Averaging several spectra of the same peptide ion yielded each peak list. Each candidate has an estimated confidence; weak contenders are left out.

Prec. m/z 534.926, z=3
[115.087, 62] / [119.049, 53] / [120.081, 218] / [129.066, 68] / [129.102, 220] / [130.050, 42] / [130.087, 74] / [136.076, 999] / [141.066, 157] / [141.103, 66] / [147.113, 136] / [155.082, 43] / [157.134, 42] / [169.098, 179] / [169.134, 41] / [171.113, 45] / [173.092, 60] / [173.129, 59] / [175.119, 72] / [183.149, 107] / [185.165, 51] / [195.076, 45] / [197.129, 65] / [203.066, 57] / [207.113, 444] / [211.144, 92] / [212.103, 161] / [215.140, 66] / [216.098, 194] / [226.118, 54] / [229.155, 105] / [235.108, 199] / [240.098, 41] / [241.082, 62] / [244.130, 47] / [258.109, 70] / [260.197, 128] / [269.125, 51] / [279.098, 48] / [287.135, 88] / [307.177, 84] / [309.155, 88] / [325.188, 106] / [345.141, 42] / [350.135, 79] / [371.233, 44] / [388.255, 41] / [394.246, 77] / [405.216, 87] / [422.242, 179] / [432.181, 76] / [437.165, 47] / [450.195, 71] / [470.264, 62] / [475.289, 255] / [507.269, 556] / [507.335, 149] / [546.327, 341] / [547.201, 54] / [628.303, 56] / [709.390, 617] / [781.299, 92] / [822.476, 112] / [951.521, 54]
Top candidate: AYDSSQEIYASQIK - 99%
Modifications: none; Formula: C70H107N17O26; Calculated mass: 1601.7573 Da; Bond coverage: 11 of 13; Order not fixed by the main ion series: A1-Y2, S5-Q6
Labelled peaks:
- 147.113: y1 +K
- 260.197: y2 +I
- 388.255: y3 +Q
- 475.289: y4 +S
- 546.327: y5 +A
- 709.390: y6 +Y
- 822.476: y7 +I
- 951.521: y8 +E
- 235.108: b2 +AY
- 350.135: b3 +D
- 437.165: b4 +S
- 781.299: b7 +SQE
- 129.102: y1-H2O
- 130.087: y1-NH3
- 371.233: y3-NH3
- 207.113: a2
- 203.066: internal-DS
- 216.098: internal-SQ
- 240.098: internal-QE-H2O
- 258.109: internal-QE
- 269.125: internal-ASQ-H2O
- 279.098: internal-YD
- 287.135: internal-ASQ
- 345.141: internal-SQE
- 450.195: internal-YASQ
- 136.076: imm. Y

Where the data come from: The analysed material came from Escherichia coli. The spectra were recorded with HCD fragmentation.